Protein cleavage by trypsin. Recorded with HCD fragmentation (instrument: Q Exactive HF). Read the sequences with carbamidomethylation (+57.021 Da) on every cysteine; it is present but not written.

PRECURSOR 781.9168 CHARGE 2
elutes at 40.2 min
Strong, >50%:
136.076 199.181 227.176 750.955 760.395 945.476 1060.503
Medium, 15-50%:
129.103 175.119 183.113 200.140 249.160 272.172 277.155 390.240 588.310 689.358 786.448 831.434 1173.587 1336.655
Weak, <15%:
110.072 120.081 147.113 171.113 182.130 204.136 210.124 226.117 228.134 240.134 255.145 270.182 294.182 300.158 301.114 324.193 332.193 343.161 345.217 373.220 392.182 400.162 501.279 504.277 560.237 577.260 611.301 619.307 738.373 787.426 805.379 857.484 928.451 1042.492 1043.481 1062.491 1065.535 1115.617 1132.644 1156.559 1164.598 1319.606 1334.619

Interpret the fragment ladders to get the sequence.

The precursor at m/z 781.9168 with charge 2+ has a neutral mass of 1561.819 Da.

y ladder as read from the C-terminus, with water plus a proton (19.018) as the base:
y1 175.119: +156.101 = R
y2 272.172: +97.053 = P
y3 373.220: +101.048 = T
y4 501.279: +128.059 = Q
y5 588.310: +87.031 = S
y6 689.358: +101.048 = T
y7 760.395: +71.037 = A
y8 831.434: +71.039 = A
y9 945.476: +114.042 = N
y10 1060.503: +115.027 = D
y11 1173.587: +113.084 = L/I
y12 1336.655: +163.068 = Y
Subtracting the last y ion from MH+: 226.17 = maybe L/I + L/I

In the b series, reading runs from the N-terminus and begins at a proton (1.007):
b2 227.176: +226.169 = maybe L/I + L/I
b3 390.240: +163.064 = Y

Result: [226.169]YLDNAATSQTPR, incomplete where a mass is shown. I and L are not distinguished.

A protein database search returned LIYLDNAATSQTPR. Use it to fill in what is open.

226.169 = LI (calculated 226.168)
Calculated mass 1561.810 Da; observed 1561.819 Da.

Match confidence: 99%
Peak labels: 175.119 [y(1)]; 272.172 [y(2)]; 373.220 [y(3)]; 501.279 [y(4)]; 588.310 [y(5)]; 689.358 [y(6)]; 760.395 [y(7)]; 831.434 [y(8)]; 945.476 [y(9)]; 1060.503 [y(10)]; 1173.587 [y(11)]; 1336.655 [y(12)]; 227.176 [b(2)]; 390.240 [b(3)]; 255.145 [y(2)-NH3]; 928.451 [y(9)-NH3]; 1042.492 [y(10)-H2O]; 1043.481 [y(10)-NH3]; 1156.559 [y(11)-NH3]; 199.181 [a(2)]; 249.160 [int. IY-CO]; 277.155 [int. IY]; 301.114 [int. DNA]; 343.161 [int. LDN]; 392.182 [int. YLD]; 136.076 [immonium Y]